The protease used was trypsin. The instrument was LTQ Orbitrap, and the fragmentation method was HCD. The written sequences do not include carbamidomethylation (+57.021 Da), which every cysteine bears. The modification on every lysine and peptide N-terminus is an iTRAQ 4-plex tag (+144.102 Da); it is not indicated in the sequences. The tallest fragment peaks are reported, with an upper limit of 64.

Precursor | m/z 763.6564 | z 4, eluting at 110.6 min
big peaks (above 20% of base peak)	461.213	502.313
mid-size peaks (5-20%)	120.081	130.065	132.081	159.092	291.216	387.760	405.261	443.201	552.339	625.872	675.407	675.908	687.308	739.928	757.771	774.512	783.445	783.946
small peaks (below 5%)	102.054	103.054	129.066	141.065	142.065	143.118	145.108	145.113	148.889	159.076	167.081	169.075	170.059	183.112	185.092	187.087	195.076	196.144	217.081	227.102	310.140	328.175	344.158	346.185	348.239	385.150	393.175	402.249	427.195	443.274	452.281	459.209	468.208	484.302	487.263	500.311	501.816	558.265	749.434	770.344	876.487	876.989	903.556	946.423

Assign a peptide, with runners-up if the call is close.
GGSDPETTGIQIWSEVFTVEKPGGK 0.99

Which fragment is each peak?
b4 at 461.213; y4 at 502.313; y9²⁺ at 625.872; b6 at 687.308; y12²⁺+i at 783.946; immonium W at 159.092; immonium F at 120.081; y12²⁺ at 783.445; y10²⁺+i at 675.908; y10²⁺ at 675.407; y5²⁺ at 387.760; y11²⁺ at 739.928; y5 at 774.512; b4-H2O at 443.201; y8²⁺ at 552.339; y3 at 405.261; y1 at 291.216; int EK at 402.249; int PE at 227.102; b3-H2O at 328.175; b5 at 558.265; y2 at 348.239; y7²⁺ at 501.816; y6-H2O²⁺ at 443.274; b7-H2O at 770.344; b9 at 946.423; y6²⁺ at 452.281; y13²⁺+i at 876.989; b3 at 346.185; y13²⁺ at 876.487; y4-H2O at 484.302; int TG at 159.076; y6 at 903.556; int SE at 217.081; immonium E at 102.054; int TG-H2O at 141.065